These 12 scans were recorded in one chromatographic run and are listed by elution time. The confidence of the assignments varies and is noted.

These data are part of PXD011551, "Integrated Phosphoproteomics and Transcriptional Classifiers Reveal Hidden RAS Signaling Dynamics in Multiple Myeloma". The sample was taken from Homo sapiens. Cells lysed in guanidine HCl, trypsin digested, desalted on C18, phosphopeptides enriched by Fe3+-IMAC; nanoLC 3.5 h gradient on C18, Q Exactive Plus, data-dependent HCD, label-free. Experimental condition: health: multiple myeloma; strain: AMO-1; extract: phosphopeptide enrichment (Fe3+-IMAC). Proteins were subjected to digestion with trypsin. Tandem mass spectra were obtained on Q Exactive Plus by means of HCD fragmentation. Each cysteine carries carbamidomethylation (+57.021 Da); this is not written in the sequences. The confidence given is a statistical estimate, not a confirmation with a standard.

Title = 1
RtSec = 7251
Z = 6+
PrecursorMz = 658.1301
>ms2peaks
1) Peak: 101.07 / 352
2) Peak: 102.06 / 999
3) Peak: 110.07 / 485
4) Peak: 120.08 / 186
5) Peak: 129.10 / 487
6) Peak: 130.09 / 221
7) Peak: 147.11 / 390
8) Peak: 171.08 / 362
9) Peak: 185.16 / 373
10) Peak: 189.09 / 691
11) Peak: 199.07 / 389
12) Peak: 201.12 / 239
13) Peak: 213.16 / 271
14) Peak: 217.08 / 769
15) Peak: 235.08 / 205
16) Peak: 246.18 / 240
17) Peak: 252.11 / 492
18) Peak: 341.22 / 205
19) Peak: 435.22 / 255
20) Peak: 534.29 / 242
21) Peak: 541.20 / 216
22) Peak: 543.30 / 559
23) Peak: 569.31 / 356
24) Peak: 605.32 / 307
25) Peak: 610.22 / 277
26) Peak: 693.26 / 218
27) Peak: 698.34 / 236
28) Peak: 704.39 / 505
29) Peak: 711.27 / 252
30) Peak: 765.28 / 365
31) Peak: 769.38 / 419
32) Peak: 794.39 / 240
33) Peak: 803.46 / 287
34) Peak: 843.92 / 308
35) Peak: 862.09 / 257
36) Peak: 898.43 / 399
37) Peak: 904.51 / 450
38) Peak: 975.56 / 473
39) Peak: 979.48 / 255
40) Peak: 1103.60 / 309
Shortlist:
1. NHSDSSTSESEVSSVS(+79.97)PLKNKHPDEDAVEAEGHEVK at M+2 (very low, 15%)
2. NHSDSS(+79.97)TSESEVSSVSPLKNKHPDEDAVEAEGHEVK at M+2 (very low, 15%)
3. NHSDSSTSES(+79.97)EVSSVSPLKNKHPDEDAVEAEGHEVK at M+2 (very low, 10%)
4. NHSDSSTS(+79.97)ESEVSSVSPLKNKHPDEDAVEAEGHEVK at M+2 (very low, 5%)
These differ only in where the modification sits.
Fragment assignments, taking the likeliest candidate:
147.11	y1
246.18	y2
569.31	y5
698.34	y6
769.38	y7
898.43	y8
252.11	b2
541.20	b5
129.10	y1-H2O
130.09	y1-NH3
979.48	y9-H2O
235.08	b2-NH3
610.22	b6-H2O
711.27	b7-H2O
102.06	immonium E
110.07	immonium H

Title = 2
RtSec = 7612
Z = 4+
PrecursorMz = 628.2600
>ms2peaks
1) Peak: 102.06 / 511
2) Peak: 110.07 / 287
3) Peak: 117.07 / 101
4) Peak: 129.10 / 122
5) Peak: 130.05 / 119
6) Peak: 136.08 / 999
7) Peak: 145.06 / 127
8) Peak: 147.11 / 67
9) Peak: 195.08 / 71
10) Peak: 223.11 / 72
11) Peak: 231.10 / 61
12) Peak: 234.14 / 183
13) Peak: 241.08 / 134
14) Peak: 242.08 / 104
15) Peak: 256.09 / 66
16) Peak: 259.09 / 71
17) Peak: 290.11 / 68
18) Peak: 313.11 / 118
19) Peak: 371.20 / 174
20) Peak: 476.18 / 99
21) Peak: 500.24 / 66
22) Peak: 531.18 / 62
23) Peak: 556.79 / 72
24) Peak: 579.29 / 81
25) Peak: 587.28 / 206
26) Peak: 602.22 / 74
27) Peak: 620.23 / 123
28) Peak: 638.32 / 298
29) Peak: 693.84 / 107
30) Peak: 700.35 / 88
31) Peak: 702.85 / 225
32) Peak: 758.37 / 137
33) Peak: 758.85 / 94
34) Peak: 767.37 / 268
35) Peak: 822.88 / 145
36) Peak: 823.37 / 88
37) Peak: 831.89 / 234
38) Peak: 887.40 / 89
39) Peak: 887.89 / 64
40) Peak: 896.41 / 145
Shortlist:
1. GSYGS(+79.97)DAEEEEYRQQLSEHSK at M+1 (fairly high, 85%)
2. GS(+79.97)YGSDAEEEEYRQQLSEHSK at M+1 (very low, 10%)
These differ only in where the modification sits.
Molecular formula: C100H150N29O45P
Fragment assignments, taking the likeliest candidate:
147.11	y1
234.14	y2
371.20	y3
500.24	y4
587.28	y5
700.35	y6
556.79	y9++
638.32	y10++
702.85	y11++
767.37	y12++
831.89	y13++
896.41	y14++
145.06	b2
129.10	y1-H2O
693.84	y11-H2O++
758.37	y12-H2O++
758.85	y12-NH3++
822.88	y13-H2O++
823.37	y13-NH3++
887.40	y14-H2O++
887.89	y14-NH3++
290.11	b3-H2O
620.23	b7-H3PO4
117.07	a2
231.10	internal EE-CO
241.08	internal EE-H2O
259.09	internal EE
102.06	immonium E
110.07	immonium H
136.08	immonium Y

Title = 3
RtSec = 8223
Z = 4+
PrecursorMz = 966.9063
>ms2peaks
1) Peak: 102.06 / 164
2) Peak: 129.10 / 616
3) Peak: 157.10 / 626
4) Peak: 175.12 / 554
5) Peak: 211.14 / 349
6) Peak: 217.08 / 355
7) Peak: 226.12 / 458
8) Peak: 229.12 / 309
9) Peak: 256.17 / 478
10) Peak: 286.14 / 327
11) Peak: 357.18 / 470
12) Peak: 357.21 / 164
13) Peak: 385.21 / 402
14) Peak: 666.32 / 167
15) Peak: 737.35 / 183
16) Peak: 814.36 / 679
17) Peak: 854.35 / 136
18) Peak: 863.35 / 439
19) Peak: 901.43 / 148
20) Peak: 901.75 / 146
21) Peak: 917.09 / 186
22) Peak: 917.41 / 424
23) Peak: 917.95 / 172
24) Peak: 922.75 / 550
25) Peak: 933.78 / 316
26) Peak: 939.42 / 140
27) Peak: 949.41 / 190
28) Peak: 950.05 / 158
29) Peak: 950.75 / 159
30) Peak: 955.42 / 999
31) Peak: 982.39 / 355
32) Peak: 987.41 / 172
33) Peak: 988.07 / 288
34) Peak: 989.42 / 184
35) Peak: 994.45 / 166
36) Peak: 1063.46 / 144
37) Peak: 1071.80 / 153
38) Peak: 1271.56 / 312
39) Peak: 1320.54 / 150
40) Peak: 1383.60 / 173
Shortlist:
1. VGVEASEET(+79.97)PQTSSSSARPGTPSDHQS(+79.97)QEASQFER at M+1 (very low, 30%)
2. VGVEAS(+79.97)EETPQTSSSSARPGTPSDHQS(+79.97)QEASQFER at M+1 (very low, 10%)
3. VGVEASEETPQTS(+79.97)SSSARPGTPSDHQS(+79.97)QEASQFER at M+1 (very low, 10%)
4. VGVEASEETPQTSS(+79.97)SSARPGTPSDHQS(+79.97)QEASQFER at M+1 (very low, 10%)
These differ only in where the modification sits.
Fragment assignments, taking the likeliest candidate:
175.12	y1
226.12	y3++
666.32	y5
737.35	y6
994.45	y8
863.35	y14++
157.10	b2
256.17	b3
385.21	b4
814.36	y14-H3PO4++
854.35	y14-H2O++
1320.54	y24-NH3++
129.10	a2
357.21	a4
217.08	internal SE
229.12	internal VE
286.14	internal GVE
357.18	internal GVEA
102.06	immonium E

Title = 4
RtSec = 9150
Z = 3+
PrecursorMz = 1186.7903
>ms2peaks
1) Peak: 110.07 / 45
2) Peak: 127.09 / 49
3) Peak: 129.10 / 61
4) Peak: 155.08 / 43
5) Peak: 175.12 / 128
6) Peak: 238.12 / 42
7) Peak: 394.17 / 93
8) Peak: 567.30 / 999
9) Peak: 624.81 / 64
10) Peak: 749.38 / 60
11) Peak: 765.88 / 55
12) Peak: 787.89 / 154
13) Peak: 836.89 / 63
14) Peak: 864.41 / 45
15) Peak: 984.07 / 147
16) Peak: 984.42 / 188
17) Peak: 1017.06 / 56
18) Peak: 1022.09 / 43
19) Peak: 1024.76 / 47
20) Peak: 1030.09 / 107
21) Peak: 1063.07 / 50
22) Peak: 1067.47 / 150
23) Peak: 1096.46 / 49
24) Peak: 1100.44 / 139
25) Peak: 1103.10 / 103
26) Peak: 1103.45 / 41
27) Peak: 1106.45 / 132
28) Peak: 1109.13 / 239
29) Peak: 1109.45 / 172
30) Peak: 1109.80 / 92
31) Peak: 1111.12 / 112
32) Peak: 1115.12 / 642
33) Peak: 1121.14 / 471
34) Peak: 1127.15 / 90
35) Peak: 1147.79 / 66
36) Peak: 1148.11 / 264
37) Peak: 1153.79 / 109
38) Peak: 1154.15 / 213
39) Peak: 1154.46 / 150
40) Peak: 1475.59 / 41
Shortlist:
1. GPTSS(+79.97)PCEEEGDEGEEDRTS(+79.97)DLRDEASSVTR at M+1 (low, 40%)
2. GPTSS(+79.97)PCEEEGDEGEEDRT(+79.97)SDLRDEASSVTR at M+1 (very low, 25%)
3. GPTS(+79.97)SPCEEEGDEGEEDRTS(+79.97)DLRDEASSVTR at M+1 (very low, 10%)
4. GPTS(+79.97)SPCEEEGDEGEEDRT(+79.97)SDLRDEASSVTR at M+1 (very low, 5%)
These differ only in where the modification sits.
Fragment assignments, taking the likeliest candidate:
175.12	y1
749.38	y7
864.41	y8
567.30	y10++
624.81	y11++
836.89	y14++
155.08	b2
787.89	y14-H3PO4++
238.12	b3-H2O
127.09	a2
1153.79	prec-H3PO4+++

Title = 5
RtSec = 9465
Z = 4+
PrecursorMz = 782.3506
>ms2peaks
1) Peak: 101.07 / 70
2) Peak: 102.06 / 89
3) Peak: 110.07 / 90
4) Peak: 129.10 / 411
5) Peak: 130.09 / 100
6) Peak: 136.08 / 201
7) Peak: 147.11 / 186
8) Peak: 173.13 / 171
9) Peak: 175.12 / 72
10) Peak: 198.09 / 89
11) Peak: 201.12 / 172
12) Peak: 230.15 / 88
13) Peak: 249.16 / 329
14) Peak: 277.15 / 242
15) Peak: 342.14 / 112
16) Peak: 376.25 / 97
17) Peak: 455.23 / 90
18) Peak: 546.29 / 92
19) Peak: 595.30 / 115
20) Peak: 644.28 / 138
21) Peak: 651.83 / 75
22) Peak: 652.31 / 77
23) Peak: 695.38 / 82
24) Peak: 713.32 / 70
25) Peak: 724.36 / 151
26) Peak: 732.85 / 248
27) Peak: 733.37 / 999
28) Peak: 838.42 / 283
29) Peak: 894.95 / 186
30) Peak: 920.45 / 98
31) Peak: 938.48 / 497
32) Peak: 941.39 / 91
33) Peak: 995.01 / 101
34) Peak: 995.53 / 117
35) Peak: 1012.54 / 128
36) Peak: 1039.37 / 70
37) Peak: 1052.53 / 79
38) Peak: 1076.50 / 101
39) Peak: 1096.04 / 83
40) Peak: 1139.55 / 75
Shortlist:
1. TGS(+79.97)NIS(+79.97)GASSDISLDEQYKHQLEETKK at M+1 (low, 50%)
2. T(+79.97)GSNIS(+79.97)GASSDISLDEQYKHQLEETKK at M+1 (very low, 20%)
3. TGS(+79.97)NISGAS(+79.97)SDISLDEQYKHQLEETKK at M+1 (very low, 10%)
These differ only in where the modification sits.
Fragment assignments, taking the likeliest candidate:
147.11	y1
376.25	y3
1012.54	y8
838.42	y13++
894.95	y14++
938.48	y15++
995.01	y16++
1052.53	y17++
1096.04	y18++
1139.55	y19++
129.10	y1-H2O
130.09	y1-NH3
995.53	y8-NH3
342.14	b4-H3PO4
455.23	b5-H3PO4
1039.37	b11-H3PO4
101.07	immonium Q
102.06	immonium E
110.07	immonium H
136.08	immonium Y

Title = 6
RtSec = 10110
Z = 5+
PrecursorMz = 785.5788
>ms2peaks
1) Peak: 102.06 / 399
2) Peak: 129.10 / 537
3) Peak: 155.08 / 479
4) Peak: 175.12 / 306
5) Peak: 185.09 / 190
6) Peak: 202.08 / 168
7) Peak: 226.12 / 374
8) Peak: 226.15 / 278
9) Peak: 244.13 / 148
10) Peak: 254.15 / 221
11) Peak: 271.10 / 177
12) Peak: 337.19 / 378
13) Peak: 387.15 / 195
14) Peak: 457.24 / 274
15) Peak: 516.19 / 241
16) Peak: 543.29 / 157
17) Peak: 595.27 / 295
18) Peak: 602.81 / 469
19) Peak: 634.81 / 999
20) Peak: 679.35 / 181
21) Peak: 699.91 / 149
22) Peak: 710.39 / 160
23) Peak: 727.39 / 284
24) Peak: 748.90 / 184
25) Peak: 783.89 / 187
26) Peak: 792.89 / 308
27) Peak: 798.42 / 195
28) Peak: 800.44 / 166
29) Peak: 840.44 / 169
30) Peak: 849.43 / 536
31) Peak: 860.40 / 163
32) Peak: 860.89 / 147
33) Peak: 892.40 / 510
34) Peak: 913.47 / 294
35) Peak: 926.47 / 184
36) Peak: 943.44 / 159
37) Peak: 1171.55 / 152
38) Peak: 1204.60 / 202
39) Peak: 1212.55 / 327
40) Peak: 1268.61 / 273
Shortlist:
1. NSPVTKT(+79.97)PPRDLPTIPGVTSPSSDEPPM(+15.99)EASQSHLR at M+2 (low, 55%)
2. NSPVT(+79.97)KTPPRDLPTIPGVTSPSSDEPPM(+15.99)EASQSHLR at M+2 (very low, 20%)
3. NS(+79.97)PVTKTPPRDLPTIPGVTSPSSDEPPM(+15.99)EASQSHLR at M+2 (very low, 15%)
These differ only in where the modification sits.
Fragment assignments, taking the likeliest candidate:
175.12	y1
727.39	y6
798.42	y7
1171.55	y10
1268.61	y11
634.81	y11++
892.40	y16++
595.27	y16+++
202.08	b2
792.89	b14++
849.43	b15++
926.47	b17++
1204.60	y11-CH4SO
602.81	y11-CH4SO++
860.40	y16-CH4SO++
710.39	b7-H3PO4
783.89	b14-H2O++
800.44	b15-H3PO4++
840.44	b15-H2O++
155.08	internal PG
185.09	internal SP
254.15	internal PGV
387.15	internal PSSD
516.19	internal PSSDE
102.06	immonium E

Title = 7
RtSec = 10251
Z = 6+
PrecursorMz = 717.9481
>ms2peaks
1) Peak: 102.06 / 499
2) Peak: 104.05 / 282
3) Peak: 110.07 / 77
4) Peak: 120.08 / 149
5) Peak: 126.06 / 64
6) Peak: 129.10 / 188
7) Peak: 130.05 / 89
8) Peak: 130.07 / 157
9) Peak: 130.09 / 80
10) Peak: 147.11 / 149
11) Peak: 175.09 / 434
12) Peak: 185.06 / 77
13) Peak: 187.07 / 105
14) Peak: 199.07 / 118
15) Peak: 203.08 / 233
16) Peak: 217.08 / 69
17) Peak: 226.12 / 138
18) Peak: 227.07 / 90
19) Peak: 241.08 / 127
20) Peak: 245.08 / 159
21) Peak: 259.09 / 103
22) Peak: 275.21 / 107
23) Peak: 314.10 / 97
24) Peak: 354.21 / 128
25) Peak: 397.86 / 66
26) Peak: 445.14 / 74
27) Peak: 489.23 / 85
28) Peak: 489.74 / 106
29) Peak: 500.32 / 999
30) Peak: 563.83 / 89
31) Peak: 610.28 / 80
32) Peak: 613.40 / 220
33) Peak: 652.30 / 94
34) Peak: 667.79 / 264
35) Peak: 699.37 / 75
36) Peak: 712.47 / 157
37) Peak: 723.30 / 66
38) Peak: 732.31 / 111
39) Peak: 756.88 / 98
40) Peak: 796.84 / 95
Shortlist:
1. MAPPPKEVEEDS(+79.97)EDEEMS(+79.97)EDEEDDS(+79.97)SGEEVVIPQKK (low, 40%)
2. MAPPPKEVEEDS(+79.97)EDEEMS(+79.97)EDEEDDSS(+79.97)GEEVVIPQKK (very low, 25%)
These differ only in where the modification sits.
Fragment assignments, taking the likeliest candidate:
147.11	y1
275.21	y2
500.32	y4
613.40	y5
712.47	y6
563.83	y10++
203.08	b2
129.10	y1-H2O
130.09	y1-NH3
699.37	y13-H3PO4++
756.88	y14-H3PO4++
175.09	a2
187.07	internal GE
217.08	internal ED-CO
226.12	internal PQ
227.07	internal ED-H2O
241.08	internal EE-H2O
245.08	internal ED
259.09	internal EE
354.21	internal PQK
102.06	immonium E
104.05	immonium M

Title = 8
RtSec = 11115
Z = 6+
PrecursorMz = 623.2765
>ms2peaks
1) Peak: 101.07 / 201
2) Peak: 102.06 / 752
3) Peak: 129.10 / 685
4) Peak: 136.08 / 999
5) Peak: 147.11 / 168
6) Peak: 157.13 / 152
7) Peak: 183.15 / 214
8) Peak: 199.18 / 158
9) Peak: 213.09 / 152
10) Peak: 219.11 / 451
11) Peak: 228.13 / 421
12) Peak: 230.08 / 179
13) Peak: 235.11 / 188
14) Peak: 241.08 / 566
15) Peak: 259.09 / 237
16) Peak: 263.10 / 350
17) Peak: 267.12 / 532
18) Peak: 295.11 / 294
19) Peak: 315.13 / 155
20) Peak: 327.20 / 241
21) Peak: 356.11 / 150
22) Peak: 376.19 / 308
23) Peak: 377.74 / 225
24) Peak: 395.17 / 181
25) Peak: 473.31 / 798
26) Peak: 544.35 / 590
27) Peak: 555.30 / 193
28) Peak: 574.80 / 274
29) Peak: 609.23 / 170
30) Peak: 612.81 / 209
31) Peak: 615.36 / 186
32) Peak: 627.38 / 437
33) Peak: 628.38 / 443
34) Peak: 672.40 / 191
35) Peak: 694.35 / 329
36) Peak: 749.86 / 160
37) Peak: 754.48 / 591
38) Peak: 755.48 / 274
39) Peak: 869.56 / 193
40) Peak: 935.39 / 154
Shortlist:
1. YMAENPTAGVVQEEEEDNLEYDS(+79.97)DGNPIAPTKK at M+1 (fairly high, 90%)
Molecular formula: C155H238N39O64PS
Fragment assignments:
147.11	y1
473.31	y4
544.35	y5
754.48	y7
377.74	y7++
295.11	b2
609.23	b5
935.39	b9
129.10	y1-H2O
555.30	y11-H3PO4++
612.81	y12-H3PO4++
694.35	y13-H3PO4++
267.12	a2
228.13	internal AGV
315.13	internal AEN
327.20	internal VVQ
101.07	immonium Q
102.06	immonium E
136.08	immonium Y

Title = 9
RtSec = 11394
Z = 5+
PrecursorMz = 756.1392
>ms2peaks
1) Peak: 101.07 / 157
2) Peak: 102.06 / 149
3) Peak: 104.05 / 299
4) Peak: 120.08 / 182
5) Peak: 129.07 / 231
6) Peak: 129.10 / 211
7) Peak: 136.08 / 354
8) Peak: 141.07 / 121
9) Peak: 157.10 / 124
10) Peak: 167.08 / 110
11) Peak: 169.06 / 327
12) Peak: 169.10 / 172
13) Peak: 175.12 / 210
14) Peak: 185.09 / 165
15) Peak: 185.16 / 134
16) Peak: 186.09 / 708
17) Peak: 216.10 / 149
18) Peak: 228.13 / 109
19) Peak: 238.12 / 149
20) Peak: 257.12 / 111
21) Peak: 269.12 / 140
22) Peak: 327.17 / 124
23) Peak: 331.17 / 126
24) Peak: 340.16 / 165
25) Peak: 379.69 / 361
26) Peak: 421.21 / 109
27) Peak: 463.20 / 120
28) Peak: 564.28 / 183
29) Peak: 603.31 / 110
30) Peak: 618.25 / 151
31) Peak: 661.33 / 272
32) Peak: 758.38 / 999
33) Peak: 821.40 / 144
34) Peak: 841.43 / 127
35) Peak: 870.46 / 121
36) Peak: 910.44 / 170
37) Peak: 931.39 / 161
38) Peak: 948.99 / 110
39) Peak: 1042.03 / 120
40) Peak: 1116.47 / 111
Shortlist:
1. GQPGNAYDGAGQPSAAYLSMSQGAVANANST(+79.97)PPPYER at M+2 (fairly high, 85%)
Molecular formula: C157H237N46O59PS
Fragment assignments:
175.12	y1
564.28	y4
661.33	y5
331.17	y5++
758.38	y6
379.69	y6++
186.09	b2
340.16	b4
931.39	b10
1116.47	b12
841.43	y7-H3PO4
421.21	y7-H3PO4++
169.06	b2-NH3
129.07	internal GA
157.10	internal PS-CO
167.08	internal PS-H2O
185.09	internal PS
216.10	internal SQ
228.13	internal GAV
257.12	internal AGQ
269.12	internal PGN
327.17	internal PSAA
618.25	internal PGNAYD
101.07	immonium Q
102.06	immonium E
104.05	immonium M
136.08	immonium Y

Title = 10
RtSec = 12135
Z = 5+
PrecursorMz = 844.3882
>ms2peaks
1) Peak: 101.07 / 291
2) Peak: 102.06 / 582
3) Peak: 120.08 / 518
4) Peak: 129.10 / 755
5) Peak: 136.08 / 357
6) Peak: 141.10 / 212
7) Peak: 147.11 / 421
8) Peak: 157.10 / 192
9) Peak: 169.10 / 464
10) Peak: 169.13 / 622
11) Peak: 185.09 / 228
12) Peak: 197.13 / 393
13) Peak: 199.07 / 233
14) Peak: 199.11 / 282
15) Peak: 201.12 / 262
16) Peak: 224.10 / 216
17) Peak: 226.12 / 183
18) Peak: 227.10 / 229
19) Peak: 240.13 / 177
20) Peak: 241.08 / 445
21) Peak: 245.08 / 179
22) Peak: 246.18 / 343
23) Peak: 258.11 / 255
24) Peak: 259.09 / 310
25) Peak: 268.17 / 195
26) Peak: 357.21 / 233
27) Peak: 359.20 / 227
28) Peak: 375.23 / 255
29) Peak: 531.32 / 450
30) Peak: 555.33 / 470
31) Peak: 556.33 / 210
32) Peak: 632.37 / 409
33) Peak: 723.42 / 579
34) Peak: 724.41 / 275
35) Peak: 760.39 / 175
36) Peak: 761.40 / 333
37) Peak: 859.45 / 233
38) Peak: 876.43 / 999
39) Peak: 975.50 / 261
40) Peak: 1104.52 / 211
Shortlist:
1. FKVQGEAVS(+79.97)NIQENTQTPTVQEESEEEEVDETGVEVK at M+2 (very low, 35%)
2. FKVQGEAVSNIQENTQT(+79.97)PTVQEESEEEEVDETGVEVK at M+2 (very low, 25%)
3. FKVQGEAVSNIQENTQTPTVQEES(+79.97)EEEEVDETGVEVK at M+2 (very low, 10%)
4. FKVQGEAVSNIQENT(+79.97)QTPTVQEESEEEEVDETGVEVK at M+2 (very low, 5%)
These differ only in where the modification sits.
Fragment assignments, taking the likeliest candidate:
147.11	y1
246.18	y2
375.23	y3
531.32	y5
632.37	y6
761.40	y7
876.43	y8
975.50	y9
760.39	b7
859.45	b8
129.10	y1-H2O
357.21	y3-H2O
258.11	internal GEA
101.07	immonium Q
102.06	immonium E
120.08	immonium F

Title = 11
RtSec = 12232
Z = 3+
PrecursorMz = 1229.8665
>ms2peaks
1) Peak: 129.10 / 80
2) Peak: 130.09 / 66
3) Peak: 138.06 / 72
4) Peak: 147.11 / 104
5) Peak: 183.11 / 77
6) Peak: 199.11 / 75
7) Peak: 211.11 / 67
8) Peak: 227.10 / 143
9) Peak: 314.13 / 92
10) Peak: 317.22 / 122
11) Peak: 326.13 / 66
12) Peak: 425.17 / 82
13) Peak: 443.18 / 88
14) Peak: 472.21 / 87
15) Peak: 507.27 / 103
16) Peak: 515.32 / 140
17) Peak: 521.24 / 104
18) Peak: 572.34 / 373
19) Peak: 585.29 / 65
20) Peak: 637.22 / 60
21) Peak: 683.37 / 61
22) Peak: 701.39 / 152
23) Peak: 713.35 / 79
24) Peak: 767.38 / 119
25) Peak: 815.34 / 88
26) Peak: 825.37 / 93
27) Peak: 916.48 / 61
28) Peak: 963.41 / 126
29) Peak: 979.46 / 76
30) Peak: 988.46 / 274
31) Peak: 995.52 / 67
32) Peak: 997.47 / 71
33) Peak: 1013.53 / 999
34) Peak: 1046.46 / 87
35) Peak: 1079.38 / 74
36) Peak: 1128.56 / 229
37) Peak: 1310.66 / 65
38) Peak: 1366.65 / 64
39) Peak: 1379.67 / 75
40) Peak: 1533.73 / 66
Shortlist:
1. EVDPSTGELQS(+79.97)LQMPESEGPSS(+79.97)LDPSQEGPTGLK at M+1 (low, 55%)
2. EVDPSTGELQS(+79.97)LQMPESEGPS(+79.97)SLDPSQEGPTGLK at M+1 (very low, 10%)
3. EVDPS(+79.97)TGELQSLQMPESEGPSS(+79.97)LDPSQEGPTGLK at M+1 (very low, 10%)
4. EVDPST(+79.97)GELQSLQMPESEGPSS(+79.97)LDPSQEGPTGLK at M+1 (very low, 5%)
These differ only in where the modification sits.
Fragment assignments, taking the likeliest candidate:
147.11	y1
317.22	y3
515.32	y5
572.34	y6
701.39	y7
916.48	y9
1013.53	y10
507.27	y10++
1128.56	y11
825.37	y16++
1046.46	y20++
815.34	b8
129.10	y1-H2O
130.09	y1-NH3
683.37	y7-H2O
995.52	y10-H2O
1310.66	y13-H3PO4
997.47	y20-H3PO4++
211.11	b2-H2O
326.13	b3-H2O
1366.65	b13-H3PO4
199.11	internal PT
227.10	internal PE
314.13	internal PES
443.18	internal PESE
472.21	internal PSTGE
585.29	internal PSTGEL

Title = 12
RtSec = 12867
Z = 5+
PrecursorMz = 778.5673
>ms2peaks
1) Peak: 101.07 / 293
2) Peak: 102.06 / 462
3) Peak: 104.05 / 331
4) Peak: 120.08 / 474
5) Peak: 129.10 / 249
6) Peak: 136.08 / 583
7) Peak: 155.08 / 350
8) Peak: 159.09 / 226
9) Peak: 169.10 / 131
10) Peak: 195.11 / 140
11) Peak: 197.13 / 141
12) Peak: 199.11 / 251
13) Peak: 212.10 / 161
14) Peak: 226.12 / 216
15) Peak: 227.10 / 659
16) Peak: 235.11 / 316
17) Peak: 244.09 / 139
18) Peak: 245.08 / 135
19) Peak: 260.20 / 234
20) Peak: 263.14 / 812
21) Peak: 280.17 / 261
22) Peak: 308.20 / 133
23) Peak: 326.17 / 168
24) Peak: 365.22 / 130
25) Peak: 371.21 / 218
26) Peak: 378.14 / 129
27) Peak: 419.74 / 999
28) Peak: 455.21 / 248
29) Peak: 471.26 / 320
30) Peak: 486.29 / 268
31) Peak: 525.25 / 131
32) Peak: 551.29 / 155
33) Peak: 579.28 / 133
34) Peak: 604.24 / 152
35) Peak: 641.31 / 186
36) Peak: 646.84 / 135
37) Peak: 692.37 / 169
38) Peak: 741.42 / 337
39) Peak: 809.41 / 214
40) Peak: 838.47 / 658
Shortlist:
1. DFQT(+79.97)LENWMLQTLNEEPVTPEPEVEPPSAPELK at M+1 (low, 40%)
2. DFQTLENWMLQTLNEEPVT(+79.97)PEPEVEPPSAPELK at M+1 (very low, 15%)
These differ only in where the modification sits.
Fragment assignments, taking the likeliest candidate:
260.20	y2
486.29	y4
741.42	y7
371.21	y7++
838.47	y8
419.74	y8++
646.84	y12++
129.10	y1-H2O
235.11	a2
326.17	internal EPV
455.21	internal EEPV
101.07	immonium Q
102.06	immonium E
104.05	immonium M
120.08	immonium F
159.09	immonium W